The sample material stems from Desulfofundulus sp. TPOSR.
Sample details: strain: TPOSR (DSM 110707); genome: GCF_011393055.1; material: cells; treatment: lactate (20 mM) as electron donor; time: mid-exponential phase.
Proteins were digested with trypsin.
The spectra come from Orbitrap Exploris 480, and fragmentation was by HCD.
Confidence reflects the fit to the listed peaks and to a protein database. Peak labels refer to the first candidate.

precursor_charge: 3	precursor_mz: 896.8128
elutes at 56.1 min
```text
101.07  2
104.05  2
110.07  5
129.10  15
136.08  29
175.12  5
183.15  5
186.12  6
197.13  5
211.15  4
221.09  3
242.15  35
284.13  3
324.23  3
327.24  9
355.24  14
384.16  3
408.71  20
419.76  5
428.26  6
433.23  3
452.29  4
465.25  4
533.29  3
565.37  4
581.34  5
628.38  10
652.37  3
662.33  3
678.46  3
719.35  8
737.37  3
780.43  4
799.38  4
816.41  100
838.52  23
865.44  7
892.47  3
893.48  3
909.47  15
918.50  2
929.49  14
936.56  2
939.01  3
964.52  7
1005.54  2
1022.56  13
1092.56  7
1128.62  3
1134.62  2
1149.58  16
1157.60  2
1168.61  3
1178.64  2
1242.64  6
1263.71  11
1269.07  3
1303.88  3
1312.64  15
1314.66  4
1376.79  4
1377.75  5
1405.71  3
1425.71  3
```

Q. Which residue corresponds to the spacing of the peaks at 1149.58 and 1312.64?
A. Between the peaks lies a gap of 163.06, matching tyrosine (Y), for which the residue mass is 163.06.

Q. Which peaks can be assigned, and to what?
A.
175.12: y1
533.29: y4
662.33: y5
719.35: y6
816.41: y7
408.71: y7(2+)
929.49: y8
465.25: y8(2+)
1092.56: y9
1149.58: y10
1312.64: y11
1425.71: y12
242.15: b3
355.24: b4
452.29: b5
565.37: b6
678.46: b7
1263.71: b12
1376.79: b13
799.38: y7-NH3
101.07: a2
327.24: a4
183.15: IP-CO internal
211.15: IP internal
221.09: YG internal
284.13: PGE internal
324.23: LIP internal
384.16: YGY internal
581.34: PLLQE internal
652.37: PLLQEA internal
104.05: imm M
136.08: imm Y

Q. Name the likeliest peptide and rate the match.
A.
#1 GALIPLLQEAQEIYGYLPGEVMQR - very high, 99%